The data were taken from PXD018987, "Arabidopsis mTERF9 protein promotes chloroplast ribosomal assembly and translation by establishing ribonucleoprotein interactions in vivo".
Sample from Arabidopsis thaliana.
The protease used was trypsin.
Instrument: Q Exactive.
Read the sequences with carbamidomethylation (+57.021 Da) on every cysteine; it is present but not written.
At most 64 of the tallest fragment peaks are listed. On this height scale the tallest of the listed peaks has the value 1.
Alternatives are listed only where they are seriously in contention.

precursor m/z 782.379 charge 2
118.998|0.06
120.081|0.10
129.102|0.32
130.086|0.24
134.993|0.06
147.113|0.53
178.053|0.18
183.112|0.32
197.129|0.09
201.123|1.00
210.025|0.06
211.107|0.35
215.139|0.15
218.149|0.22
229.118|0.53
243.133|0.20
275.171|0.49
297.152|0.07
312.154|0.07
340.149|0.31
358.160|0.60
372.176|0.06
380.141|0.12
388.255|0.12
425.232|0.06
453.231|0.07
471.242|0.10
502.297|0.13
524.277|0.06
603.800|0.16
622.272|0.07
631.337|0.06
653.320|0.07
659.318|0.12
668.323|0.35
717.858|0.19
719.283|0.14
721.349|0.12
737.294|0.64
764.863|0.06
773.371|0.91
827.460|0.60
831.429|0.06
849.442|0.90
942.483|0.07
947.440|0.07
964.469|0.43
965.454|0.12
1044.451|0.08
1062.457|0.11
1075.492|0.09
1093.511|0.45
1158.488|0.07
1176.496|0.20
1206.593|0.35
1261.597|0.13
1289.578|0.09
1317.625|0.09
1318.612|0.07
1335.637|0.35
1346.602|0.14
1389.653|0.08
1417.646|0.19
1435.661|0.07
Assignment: EVELEDPVENIGAK with a sodium ion in place of a proton (+21.982 Da) (unlocalised)
Confidence: strong
Precursor neutral mass: 1562.743 Da
Fragment annotation:
y1-H2O: 129.102
y1-NH3: 130.086
y1: 147.113
internal PV: 197.129
a2: 201.123
b2-H2O: 211.107
internal EL-CO: 215.139
y2: 218.149
b2: 229.118
internal EL: 243.133
y3: 275.171
b3-H2O: 340.149
b3: 358.160
internal ELE: 372.176
internal LED[+21.9819]: 380.141
y4: 388.255
b4-H2O: 453.231
b4: 471.242
y5: 502.297
y11 2+: 603.800
y6: 631.337
y12-H2O 2+: 659.318
y12 2+: 668.323
y13 2+: 717.858
b6-H2O: 719.283
b6: 737.294
precursor-H2O 2+: 773.371
y8: 827.460
y9-NH3: 947.440
y9: 964.469
b9-H2O: 1044.451
b9: 1062.457
y10-H2O: 1075.492
y10: 1093.511
b10-H2O: 1158.488
b10: 1176.496
y11: 1206.593
a11: 1261.597
b11: 1289.578
y12-H2O: 1317.625
y12-NH3: 1318.612
y12: 1335.637
b12: 1346.602
a13: 1389.653
b13: 1417.646